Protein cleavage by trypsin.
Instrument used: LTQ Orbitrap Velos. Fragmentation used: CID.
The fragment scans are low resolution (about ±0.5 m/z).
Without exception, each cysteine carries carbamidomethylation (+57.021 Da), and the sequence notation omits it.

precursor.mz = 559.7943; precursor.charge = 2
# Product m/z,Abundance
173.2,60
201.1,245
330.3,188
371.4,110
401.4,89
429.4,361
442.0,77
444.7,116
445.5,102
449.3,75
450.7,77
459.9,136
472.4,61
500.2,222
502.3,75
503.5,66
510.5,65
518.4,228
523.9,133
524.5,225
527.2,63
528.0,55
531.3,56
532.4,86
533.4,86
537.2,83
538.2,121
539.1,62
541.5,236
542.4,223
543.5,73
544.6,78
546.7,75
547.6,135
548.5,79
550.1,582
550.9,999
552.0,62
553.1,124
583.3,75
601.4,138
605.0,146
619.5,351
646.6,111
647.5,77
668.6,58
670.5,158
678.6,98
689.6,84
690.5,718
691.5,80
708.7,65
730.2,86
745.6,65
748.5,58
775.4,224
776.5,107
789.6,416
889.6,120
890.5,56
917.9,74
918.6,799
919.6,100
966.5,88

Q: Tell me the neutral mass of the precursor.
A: 1117.574 Da, i.e. (m/z − 1.00728) × 2.

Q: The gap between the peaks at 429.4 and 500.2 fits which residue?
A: A difference of 70.8 is observed; it matches alanine (A), residue mass 71.0.

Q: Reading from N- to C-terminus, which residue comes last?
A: K (lysine).

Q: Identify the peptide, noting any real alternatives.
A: AEEVATFFAK(+6)
Confidence: 99%

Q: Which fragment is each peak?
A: 371.4 -> y3 | 518.4 -> y4 | 619.5 -> y5 | 690.5 -> y6 | 789.6 -> y7 | 918.6 -> y8 | 459.9 -> y8(2+) | 524.5 -> y9(2+) | 201.1 -> b2 | 330.3 -> b3 | 429.4 -> b4 | 500.2 -> b5 | 601.4 -> b6 | 748.5 -> b7 | 966.5 -> b9 | 583.3 -> b6-18 | 173.2 -> a2 | 401.4 -> a4 | 472.4 -> a5 | 550.9 -> p-18(2+) | 691.5 -> y6 13C | 919.6 -> y8 13C

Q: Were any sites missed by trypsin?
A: None were missed.